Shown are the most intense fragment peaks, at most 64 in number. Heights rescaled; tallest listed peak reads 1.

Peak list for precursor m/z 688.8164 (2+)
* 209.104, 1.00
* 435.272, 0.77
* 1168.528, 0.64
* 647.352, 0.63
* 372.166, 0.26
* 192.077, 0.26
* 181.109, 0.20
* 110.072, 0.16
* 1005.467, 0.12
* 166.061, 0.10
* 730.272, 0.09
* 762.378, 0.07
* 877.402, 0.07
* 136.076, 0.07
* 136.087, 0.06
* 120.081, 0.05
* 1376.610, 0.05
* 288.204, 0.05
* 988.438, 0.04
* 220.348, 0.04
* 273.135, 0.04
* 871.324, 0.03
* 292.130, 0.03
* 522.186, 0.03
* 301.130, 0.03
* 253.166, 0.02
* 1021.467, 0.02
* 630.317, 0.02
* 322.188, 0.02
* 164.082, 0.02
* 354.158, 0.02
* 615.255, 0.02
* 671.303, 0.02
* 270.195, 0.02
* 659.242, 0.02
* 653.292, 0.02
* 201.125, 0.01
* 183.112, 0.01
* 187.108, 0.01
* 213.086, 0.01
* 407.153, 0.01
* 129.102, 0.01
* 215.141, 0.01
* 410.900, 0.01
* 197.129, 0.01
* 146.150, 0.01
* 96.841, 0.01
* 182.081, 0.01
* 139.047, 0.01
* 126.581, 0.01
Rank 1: AHYQDDPDLRF - 99%
Precursor error: +1.9 ppm | Share of listed intensity explained: 84% | Taxon: Homo sapiens | Measured neutral mass: 1375.618 Da
Matched peaks: H immonium 110.07; F immonium 120.08; Y immonium 136.08; a2 181.11; b2 209.10; internal-DP 213.09; internal-LR 270.20; internal-HY-CO 273.14; internal-YQ 292.13; internal-HY 301.13; y2 322.19; b3-H2O 354.16; b3 372.17; internal-YQD 407.15; y3 435.27; internal-YQDD 522.19; b5 615.26; y5 647.35; y10++ 653.29; b6 730.27; y6 762.38; y7 877.40; y8-NH3 988.44; y8 1005.47; y9 1168.53

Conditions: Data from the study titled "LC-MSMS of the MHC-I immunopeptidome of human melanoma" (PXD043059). Species of origin: Homo sapiens. Sample details: extract: MHC class I immunoprecipitated peptides. There was no protease digestion in this experiment. Acquisition was done on orbitrap.